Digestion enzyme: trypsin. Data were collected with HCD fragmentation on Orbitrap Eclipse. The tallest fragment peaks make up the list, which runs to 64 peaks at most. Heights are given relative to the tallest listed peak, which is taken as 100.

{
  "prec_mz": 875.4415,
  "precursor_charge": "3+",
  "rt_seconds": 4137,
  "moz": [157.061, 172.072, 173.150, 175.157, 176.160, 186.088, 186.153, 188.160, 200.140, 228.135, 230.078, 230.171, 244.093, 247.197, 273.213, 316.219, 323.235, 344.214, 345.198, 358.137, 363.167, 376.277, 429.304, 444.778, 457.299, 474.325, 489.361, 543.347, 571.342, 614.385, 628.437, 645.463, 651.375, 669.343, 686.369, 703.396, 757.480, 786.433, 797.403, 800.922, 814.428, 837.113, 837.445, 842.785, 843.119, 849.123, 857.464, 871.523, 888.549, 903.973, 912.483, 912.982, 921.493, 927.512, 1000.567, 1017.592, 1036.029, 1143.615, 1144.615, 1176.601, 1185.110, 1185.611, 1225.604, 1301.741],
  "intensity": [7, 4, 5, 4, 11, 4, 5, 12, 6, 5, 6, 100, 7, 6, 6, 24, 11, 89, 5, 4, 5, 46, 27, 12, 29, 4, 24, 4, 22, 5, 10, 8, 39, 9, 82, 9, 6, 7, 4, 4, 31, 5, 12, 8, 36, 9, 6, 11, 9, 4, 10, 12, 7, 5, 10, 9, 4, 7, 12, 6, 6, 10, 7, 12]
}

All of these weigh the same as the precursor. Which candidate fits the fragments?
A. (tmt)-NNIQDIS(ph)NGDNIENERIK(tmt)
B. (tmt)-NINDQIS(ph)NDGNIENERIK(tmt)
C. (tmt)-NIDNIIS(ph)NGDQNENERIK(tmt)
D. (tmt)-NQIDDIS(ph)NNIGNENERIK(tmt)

B, sequence (tmt)-NINDQIS(ph)NDGNIENERIK(tmt).

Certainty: confident, 99%
Assignments: 376.28 y1; 489.36 y2; 645.46 y3; 323.24 y3 2+; 888.55 y5; 444.78 y5 2+; 1017.59 y6; 1301.74 y9; 651.38 y9 2+; 344.21 b1; 457.30 b2; 571.34 b3; 686.37 b4; 814.43 b5; 927.51 b6; 628.44 y3-NH3; 757.48 y4-NH3; 871.52 y5-NH3; 1000.57 y6-NH3; 669.34 b4-NH3; 797.40 b5-NH3; 1225.60 b9-H3PO4; 316.22 a1; 429.30 a2; 543.35 a3; 786.43 a5; 842.79 prec-H3PO4 3+; 172.07 GN internal; 200.14 IN-CO internal; 228.14 IN internal; 230.08 ND internal; 244.09 DQ internal; 358.14 NDQ internal; 230.17 whole tag